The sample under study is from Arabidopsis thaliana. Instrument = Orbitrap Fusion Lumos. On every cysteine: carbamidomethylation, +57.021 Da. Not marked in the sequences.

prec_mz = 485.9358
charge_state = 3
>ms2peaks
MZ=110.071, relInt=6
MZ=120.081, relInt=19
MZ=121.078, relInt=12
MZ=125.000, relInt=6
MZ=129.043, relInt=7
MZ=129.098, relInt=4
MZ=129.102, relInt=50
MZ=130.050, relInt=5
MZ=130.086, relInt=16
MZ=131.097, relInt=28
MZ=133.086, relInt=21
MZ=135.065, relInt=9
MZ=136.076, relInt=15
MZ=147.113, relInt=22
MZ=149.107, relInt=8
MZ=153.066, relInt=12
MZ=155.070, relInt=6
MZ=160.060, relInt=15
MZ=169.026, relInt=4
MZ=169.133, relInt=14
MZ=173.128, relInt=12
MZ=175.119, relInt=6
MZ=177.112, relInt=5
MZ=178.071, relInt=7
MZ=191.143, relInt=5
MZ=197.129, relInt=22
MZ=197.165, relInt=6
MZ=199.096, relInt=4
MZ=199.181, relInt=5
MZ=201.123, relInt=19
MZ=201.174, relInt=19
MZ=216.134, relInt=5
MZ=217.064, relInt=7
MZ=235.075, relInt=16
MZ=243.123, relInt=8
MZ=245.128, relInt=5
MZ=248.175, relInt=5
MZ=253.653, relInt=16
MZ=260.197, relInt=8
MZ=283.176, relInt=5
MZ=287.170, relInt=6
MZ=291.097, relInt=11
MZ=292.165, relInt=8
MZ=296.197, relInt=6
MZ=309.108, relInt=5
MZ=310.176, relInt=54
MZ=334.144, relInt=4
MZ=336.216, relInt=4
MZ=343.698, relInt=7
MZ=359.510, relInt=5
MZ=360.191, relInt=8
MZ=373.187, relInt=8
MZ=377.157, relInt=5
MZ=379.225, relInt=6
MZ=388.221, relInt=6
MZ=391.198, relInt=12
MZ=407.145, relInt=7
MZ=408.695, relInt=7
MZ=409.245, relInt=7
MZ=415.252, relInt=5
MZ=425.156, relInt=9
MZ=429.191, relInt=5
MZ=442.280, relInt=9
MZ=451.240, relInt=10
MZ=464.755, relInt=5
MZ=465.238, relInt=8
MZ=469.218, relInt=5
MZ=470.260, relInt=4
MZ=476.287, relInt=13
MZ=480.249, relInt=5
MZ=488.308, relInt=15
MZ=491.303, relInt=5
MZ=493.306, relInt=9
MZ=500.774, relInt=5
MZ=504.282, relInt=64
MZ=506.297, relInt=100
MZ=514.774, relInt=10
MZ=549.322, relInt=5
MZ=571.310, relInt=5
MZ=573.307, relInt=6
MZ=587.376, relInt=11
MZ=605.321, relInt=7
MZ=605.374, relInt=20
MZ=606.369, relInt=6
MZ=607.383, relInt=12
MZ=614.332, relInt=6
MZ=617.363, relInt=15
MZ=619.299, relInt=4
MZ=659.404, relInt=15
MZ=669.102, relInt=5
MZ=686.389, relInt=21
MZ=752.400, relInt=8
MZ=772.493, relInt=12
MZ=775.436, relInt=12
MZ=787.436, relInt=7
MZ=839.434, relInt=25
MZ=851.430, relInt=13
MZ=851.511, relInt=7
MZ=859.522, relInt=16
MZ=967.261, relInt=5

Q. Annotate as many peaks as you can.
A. y1 +K 147.113 | y2 +Y 310.176 | y3 +V 409.245 | y4 +P 506.297 | y4^2 253.653 | y6 +M[Oxidation]V 752.400 | y7 +S 839.434 | b3 +KFD 391.198 | b4 +I 504.282 | b5 +I 617.363 | b7 +SM[Oxidation] 851.430 | y1-H2O 129.102 | y1-NH3 130.086 | y2-H2O 292.165 | y7-CH4SO 775.436 | b3-H2O 373.187 | b6-H2O 686.389 | b6-H2O^2 343.698 | b7-CH4SO 787.436 | a2 248.175 | a4 476.287 | internal VPV 296.197 | internal SM[Oxidation]V 334.144 | internal PVY 360.191 | F immonium 120.081 | Y immonium 136.076

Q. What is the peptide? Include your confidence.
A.
1. KFDIISM[Oxidation]VPVYK: 0.99

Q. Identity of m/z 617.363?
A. Assignment for m/z 617.363: b5, i.e. the first 5 residues (KFDII), charge 1+.

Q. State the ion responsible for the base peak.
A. m/z 506.297 = y4; the last 4 residues (PVYK), charge 1+.

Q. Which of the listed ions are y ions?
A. y1, y2, y3, y4, y6 and y7.

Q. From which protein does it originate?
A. Protein REDUCED CHLOROPLAST COVERAGE 2 (REC2, F4JKH6), residues 872 to 883.